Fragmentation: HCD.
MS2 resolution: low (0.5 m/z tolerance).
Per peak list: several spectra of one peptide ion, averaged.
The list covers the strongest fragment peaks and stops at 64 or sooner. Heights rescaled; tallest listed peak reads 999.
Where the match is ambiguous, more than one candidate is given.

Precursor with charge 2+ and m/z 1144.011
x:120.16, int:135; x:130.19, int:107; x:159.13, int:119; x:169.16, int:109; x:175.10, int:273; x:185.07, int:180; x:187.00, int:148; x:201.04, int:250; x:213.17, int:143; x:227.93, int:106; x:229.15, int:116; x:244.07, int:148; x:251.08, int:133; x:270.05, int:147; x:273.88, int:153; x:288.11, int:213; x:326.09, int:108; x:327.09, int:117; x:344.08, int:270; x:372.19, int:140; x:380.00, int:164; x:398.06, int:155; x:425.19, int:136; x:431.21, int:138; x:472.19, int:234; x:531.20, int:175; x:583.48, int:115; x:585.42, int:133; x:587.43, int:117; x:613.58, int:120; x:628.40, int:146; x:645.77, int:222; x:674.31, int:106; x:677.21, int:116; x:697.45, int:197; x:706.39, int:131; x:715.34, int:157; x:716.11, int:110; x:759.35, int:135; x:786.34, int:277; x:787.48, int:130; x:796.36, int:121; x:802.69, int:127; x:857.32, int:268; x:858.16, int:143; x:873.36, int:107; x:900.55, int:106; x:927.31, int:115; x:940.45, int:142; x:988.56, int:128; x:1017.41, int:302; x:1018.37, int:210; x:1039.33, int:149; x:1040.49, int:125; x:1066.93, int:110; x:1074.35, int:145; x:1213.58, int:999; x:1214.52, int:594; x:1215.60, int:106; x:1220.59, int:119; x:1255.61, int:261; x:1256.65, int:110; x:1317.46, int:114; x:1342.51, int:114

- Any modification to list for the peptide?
  Yes, report carbamidomethylation on C13.

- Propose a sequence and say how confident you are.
  DLDAEGDDNEPVC[Carbamidomethyl]AAQDALLR
Assignment confidence: 0.99

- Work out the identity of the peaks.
  y1 (175.10) | a2 (201.04) | b2 (229.15) | y2-H2O (270.05) | y2 (288.11) | b3-H2O (326.09) | b3 (344.08) | y4 (472.19) | y6 (715.34) | y7 (786.34) | y7 M+1 (787.48) | y8 (857.32) | y8 M+1 (858.16) | b9-H2O (927.31) | y9 (1017.41) | y9 M+1 (1018.37) | b10 (1074.35) | y11 (1213.58) | y11 M+1 (1214.52) | y12 (1342.51)